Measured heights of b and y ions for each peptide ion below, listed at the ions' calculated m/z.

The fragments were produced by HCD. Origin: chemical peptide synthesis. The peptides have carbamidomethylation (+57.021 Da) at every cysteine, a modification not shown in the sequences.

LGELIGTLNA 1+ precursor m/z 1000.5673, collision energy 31
171.113 8 b2
204.098 14 y2
300.155 100 b3
317.182 8 y3
413.239 88 b4
475.251 7 y5
526.324 19 b5
588.335 10 y6
684.393 11 b7

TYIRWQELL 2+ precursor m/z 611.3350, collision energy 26
132.102 14 y1
245.186 19 y2
265.118 21 b2
374.229 2 y3
378.202 3 b3
424.724 6 b6^2
489.246 42 b7^2
534.303 8 b4
545.788 16 b8^2
720.383 5 b5
844.468 11 y6
848.441 24 b6
957.552 29 y7
977.484 100 b7
1090.568 24 b8

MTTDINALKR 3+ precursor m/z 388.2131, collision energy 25
175.119 12 y1
233.095 15 b2
244.171 1 y4^2
301.193 6 y5^2
303.214 7 y2
357.735 30 y6^2
415.248 30 y7^2
416.298 12 y3
449.170 2 b4
465.772 100 y8^2
487.335 18 y4
516.296 93 y9^2
601.378 46 y5
714.462 19 y6
829.489 28 y7
930.537 2 y8

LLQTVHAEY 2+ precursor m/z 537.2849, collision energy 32
182.081 37 y1
227.175 59 b2
311.124 2 y2
346.708 2 b6^2
355.234 9 b3
382.161 3 y3
424.201 3 y7^2
456.282 3 b4
480.743 4 y8^2
519.220 100 y4
618.288 25 y5
692.409 4 b6
719.336 55 y6
763.446 5 b7
847.394 73 y7
892.489 7 b8
960.479 32 y8

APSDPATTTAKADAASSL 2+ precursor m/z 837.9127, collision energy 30
132.102 4 y1
169.097 33 b2
219.134 22 y2
256.129 15 b3
306.166 8 y3
371.156 100 b4
377.203 3 y4
448.240 2 y5
468.209 13 b5
539.246 16 b6
556.783 4 b12^2
614.296 7 b13^2
634.304 2 y7
640.294 16 b7
649.815 6 b14^2
652.838 11 y14^2
685.333 9 b15^2
728.849 10 b16^2
741.341 6 b8
762.399 13 y8
772.365 6 b17^2
802.394 20 y17^2
833.436 10 y9
842.389 8 b9
913.426 9 b10
934.484 13 y10
1035.532 15 y11
1041.521 5 b11
1112.558 5 b12
1136.579 16 y12
1207.616 11 y13
1227.585 7 b13
1298.622 6 b14
1304.669 61 y14
1369.659 6 b15
1419.696 5 y15
1456.691 2 b16
1506.728 9 y16

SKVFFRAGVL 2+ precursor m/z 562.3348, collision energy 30
132.102 13 y1
216.134 55 b2
231.170 2 y2
315.203 30 b3
447.253 4 b8^2
462.271 5 b4
496.787 12 b9^2
515.330 6 y5
518.819 10 y9^2
662.398 25 y6
809.467 89 y7
893.499 2 b8
908.535 100 y8
992.568 4 b9

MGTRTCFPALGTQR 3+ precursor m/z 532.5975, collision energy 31
175.119 10 y1
189.069 2 b2
287.669 3 y5^2
303.178 3 y2
354.152 10 b6^2
371.714 47 y7^2
404.225 10 y3
427.686 14 b7^2
445.248 2 y8^2
446.218 4 b4
461.247 100 y4
476.212 15 b8^2
511.731 7 b9^2
547.266 2 b5
574.331 91 y5
645.368 54 y6
704.362 8 y12^2
707.296 30 b6
732.872 46 y13^2
742.421 95 y7
854.365 59 b7
889.489 2 y8
1022.455 24 b9

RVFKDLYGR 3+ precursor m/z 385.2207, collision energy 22
175.119 4 y1
198.106 2 y3^2
202.126 2 b3^2
232.140 24 y2
254.648 6 y4^2
256.177 9 b2
266.174 6 b4^2
312.161 3 y5^2
323.687 65 b5^2
376.208 3 y6^2
380.229 39 b6^2
395.204 100 y3
403.245 42 b3
449.743 2 y7^2
461.761 2 b7^2
499.277 3 y8^2
508.288 44 y4
531.340 26 b4
623.315 38 y5
646.367 15 b5
751.410 1 y6

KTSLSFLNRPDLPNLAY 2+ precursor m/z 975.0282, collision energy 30
182.081 8 y1
230.150 10 b2
253.118 6 y2
317.182 4 b3
366.202 2 y3
430.266 9 b4
517.298 7 b5
577.298 40 y5
630.341 11 b11^2
664.366 11 b6
686.883 14 b12^2
690.382 16 y6
735.409 8 b13^2
777.451 9 b7
792.431 69 b14^2
848.973 77 b15^2
884.491 100 b16^2
891.493 4 b8
902.462 9 y8
1047.595 17 b9
1058.563 8 y9
1144.647 2 b10
1172.606 20 y10
1259.674 26 b11
1285.690 13 y11
1372.758 19 b12
1432.758 6 y12
1519.790 3 y13

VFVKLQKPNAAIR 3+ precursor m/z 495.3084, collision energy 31
175.119 21 y1
247.144 64 b2
288.203 3 y2
321.190 29 y6^2
346.213 6 b3
359.240 8 y3
385.238 15 y7^2
430.277 10 y4
449.267 7 y8^2
470.803 1 b8^2
474.307 1 b4
505.809 56 y9^2
544.320 14 y5
569.856 100 y10^2
587.392 5 b5
619.391 87 y11^2
641.373 81 y6
692.925 29 y12^2
715.450 4 b6
769.468 16 y7
843.545 2 b7
897.526 12 y8
1010.611 9 y9

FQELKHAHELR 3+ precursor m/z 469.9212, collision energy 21
276.134 23 b2
277.656 5 y4^2
288.203 8 y2
313.174 6 y5^2
381.704 8 y6^2
392.211 1 b6^2
405.177 5 b3
417.246 3 y3
427.730 5 b7^2
445.751 6 y7^2
496.259 3 b8^2
502.293 14 y8^2
518.261 2 b4
554.305 7 y4
560.780 9 b9^2
566.815 100 y9^2
625.342 3 y5
630.844 23 y10^2
762.401 4 y6
854.452 2 b7